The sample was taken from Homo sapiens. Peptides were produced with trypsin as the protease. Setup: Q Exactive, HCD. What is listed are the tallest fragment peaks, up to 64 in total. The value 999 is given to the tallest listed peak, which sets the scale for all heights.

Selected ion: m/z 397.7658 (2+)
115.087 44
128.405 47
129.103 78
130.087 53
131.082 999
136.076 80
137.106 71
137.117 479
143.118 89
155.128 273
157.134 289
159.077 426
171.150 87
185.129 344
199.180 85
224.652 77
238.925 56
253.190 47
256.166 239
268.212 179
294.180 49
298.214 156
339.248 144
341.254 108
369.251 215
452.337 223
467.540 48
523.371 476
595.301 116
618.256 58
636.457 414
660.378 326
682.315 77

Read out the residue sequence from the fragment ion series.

Precursor at m/z 397.7658 and 2+, hence neutral mass 793.517 Da.

y ions, from the C-terminus, starting at water plus a proton (19.018):
y1 155.128: +136.110 = K(+8.01)
y2 268.212: +113.084 = L/I
y3 339.248: +71.036 = A
y4 452.337: +113.089 = L/I
y5 523.371: +71.034 = A
y6 636.457: +113.086 = L/I
Going from the last y ion to the whole peptide (MH+): 158.07 = possibly A + S, or G + T

Putting the steps together: <gap 158.07>LALALK[Label:13C(6)15N(2)]. This is not a full sequence. L is written for L/I.

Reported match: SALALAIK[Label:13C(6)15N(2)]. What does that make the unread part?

SA weighs 158.069, for the gap of 158.07.
Its calculated mass is 793.515 Da, and the precursor gives 793.517.

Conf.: 0.99
Assignments:
155.13	y1
268.21	y2
339.25	y3
452.34	y4
523.37	y5
636.46	y6
159.08	b2
137.12	y1-H2O
131.08	a2
157.13	int AL-CO
185.13	int AL
256.17	int ALA
298.21	int LAL
369.25	int ALAL